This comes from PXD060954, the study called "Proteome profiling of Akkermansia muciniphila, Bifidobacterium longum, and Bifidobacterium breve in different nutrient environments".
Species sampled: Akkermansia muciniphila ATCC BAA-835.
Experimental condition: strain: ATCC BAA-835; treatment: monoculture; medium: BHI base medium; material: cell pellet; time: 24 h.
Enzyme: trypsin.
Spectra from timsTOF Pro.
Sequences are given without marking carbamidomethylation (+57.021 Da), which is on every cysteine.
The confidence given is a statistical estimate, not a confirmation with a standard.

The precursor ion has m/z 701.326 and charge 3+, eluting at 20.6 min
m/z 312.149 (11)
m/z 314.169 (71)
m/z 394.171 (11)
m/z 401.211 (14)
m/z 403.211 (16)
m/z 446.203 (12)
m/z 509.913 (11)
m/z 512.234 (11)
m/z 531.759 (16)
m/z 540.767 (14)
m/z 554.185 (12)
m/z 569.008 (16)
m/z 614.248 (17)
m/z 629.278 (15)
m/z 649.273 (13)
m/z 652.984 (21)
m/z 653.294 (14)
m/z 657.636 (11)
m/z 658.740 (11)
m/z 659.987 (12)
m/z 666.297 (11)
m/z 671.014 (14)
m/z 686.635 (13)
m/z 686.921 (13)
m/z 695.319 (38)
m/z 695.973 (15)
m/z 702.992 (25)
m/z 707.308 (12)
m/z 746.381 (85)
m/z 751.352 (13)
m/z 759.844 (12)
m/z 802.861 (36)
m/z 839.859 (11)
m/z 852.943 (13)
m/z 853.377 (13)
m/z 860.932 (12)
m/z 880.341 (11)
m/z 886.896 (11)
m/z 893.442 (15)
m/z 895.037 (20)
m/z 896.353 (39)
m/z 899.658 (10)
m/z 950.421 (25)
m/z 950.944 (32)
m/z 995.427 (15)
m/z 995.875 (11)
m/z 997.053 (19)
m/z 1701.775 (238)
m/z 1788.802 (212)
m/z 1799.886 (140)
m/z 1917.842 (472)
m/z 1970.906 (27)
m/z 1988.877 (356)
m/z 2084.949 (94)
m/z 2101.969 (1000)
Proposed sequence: IAESPSWDHWFGTDQLGR
Confidence: 99%
Mods: none
Molecular formula: C95H132N26O29
Calculated mass: 2100.9654 Da
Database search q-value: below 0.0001
Taxon: Akkermansia muciniphila
Measured neutral mass: 2100.956 Da
Order not shown by the fragments: S6-W7, D8-H9, T13-R18
Fragment assignments:
  314.169 b3
  512.234 b9++
  531.759 y9-NH3++
  666.297 y11++
  695.319 prec-H2O+++
  707.308 b12++
  746.381 y7
  802.861 y13++
  893.442 y8
  950.421 y16-H2O++
  1701.775 y14
  1788.802 y15
  1917.842 y16
  1988.877 y17
  2101.969 prec